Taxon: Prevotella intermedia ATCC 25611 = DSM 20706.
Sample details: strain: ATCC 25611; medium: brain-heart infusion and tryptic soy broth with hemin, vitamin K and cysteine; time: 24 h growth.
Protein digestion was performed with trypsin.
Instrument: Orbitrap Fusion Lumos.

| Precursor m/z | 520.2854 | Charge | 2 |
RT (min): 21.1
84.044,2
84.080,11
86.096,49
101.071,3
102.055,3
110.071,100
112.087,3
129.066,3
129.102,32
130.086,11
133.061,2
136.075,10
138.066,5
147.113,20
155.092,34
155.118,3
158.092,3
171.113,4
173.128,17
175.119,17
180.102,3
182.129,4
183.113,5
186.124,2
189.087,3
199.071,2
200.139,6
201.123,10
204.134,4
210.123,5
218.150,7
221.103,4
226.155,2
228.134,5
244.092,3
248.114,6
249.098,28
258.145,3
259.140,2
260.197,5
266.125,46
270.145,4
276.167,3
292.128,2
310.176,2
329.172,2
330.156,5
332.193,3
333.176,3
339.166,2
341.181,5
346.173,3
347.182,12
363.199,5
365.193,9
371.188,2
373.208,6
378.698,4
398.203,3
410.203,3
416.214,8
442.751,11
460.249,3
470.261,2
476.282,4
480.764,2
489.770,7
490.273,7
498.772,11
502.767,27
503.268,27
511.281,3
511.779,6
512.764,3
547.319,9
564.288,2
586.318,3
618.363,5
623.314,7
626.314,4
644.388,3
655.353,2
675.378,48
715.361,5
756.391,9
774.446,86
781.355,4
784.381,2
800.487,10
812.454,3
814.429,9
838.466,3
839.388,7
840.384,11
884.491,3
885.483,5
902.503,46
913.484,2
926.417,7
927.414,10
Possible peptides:
- HQVGAALSTR (prob. 0.99)
Modifications: none | Formula: C43H74N16O14 | Calculated monoisotopic mass: 1038.5570 Da | Matched intensity: 57% | Bond coverage: 8 of 9 | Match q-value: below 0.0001 | Measured neutral mass: 1038.556 Da | Order not shown by the fragments: G4-A5
Ion assignments: 110.071 = Imm-H, 774.446 = y8, 86.096 = Imm-L/I, 675.378 = y7, 902.503 = y9, 266.125 = b2, 249.098 = b2-NH3, 173.128 = internal LS-CO, 175.119 = y1, 347.182 = b3-H2O, 442.751 = y9-H2O 2+, 201.123 = internal LS, 365.193 = b3, 547.319 = y5, 200.139 = internal QV-CO, 248.114 = b2-H2O, 373.208 = internal ALST, 885.483 = y9-NH3, 363.199 = y3, 228.134 = internal QV, 183.113 = internal LS-H2O, 476.282 = y4, 346.173 = y3-NH3, 884.491 = y9-H2O, 112.087 = Imm-R-NH3, 189.087 = internal ST, 101.071 = Imm-Q, 511.281 = prec-H2O 2+, 158.092 = y1-NH3, 276.167 = y2, 129.066 = internal GA, 259.140 = y2-NH3, 564.288 = b6, 84.044 = Imm-Q-NH3